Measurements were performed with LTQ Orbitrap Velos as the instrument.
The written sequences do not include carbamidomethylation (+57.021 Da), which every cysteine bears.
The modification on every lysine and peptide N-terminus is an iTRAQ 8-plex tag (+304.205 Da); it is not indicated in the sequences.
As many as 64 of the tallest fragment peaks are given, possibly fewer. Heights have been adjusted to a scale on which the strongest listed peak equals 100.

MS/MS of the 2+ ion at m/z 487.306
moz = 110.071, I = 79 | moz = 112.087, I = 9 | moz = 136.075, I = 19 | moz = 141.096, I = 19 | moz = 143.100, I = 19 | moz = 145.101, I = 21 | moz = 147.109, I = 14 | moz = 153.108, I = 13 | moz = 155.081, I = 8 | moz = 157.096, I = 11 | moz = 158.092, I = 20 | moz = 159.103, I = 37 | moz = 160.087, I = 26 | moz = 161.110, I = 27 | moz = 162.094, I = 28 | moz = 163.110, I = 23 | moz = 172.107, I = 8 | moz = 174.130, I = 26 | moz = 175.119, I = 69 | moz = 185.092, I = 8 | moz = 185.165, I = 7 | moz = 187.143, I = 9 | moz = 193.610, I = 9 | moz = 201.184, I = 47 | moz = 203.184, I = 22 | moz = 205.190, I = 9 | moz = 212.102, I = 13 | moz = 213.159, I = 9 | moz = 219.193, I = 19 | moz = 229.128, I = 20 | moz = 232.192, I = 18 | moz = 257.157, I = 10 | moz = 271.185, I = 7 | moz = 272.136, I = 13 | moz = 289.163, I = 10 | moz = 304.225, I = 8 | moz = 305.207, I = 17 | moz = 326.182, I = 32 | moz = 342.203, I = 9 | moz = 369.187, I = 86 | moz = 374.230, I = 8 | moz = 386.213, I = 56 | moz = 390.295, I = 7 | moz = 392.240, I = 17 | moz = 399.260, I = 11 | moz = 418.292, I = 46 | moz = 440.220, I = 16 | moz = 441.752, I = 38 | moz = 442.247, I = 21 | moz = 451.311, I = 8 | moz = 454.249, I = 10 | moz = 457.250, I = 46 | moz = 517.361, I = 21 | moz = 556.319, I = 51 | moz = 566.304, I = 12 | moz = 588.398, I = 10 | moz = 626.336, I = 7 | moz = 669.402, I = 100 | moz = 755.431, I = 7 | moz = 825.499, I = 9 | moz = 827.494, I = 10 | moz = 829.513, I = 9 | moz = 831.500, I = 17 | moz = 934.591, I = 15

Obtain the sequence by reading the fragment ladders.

Precursor record: m/z 487.306 | charge 2+ | neutral mass 972.597 Da.

y series (read from the C-terminus; start 19.018, water plus a proton):
y1 175.119: +156.101 = R
y? 289.163: +114.044 = a mass that would fit N, or G + G
y? 386.213: +97.050 = P
y? 457.250: +71.037 = A
y? 556.319: +99.069 = V
The gap from the last y ion to the whole peptide (MH+) is 417.29, which corresponds to L/I with the terminal +304.21

We read the b series from the N-terminus, starting from a proton (1.007):
b1 418.292: +417.285 = L/I with the terminal +304.21
b2 517.361: +99.069 = V
b3 588.398: +71.037 = A

Combined: LVAP<114.044>R. These steps give only the mass of each gap. L is written for L/I.

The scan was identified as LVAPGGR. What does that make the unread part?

GG accounts for the 114.044 gap (calc. 114.043).
Calculated mass 972.602 Da; observed 972.597 Da.

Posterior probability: 0.99
Fragment matches:
112.09 imm(R-17)
158.09 y1-17
175.12 y1
193.61 y4^2
212.10 PGG internal
229.13 y5^2
272.14 y3-17
289.16 y3
305.21 whole tag
369.19 y4-17
386.21 y4
390.30 a1
418.29 b1
440.22 y5-17
457.25 y5
517.36 b2
556.32 y6
588.40 b3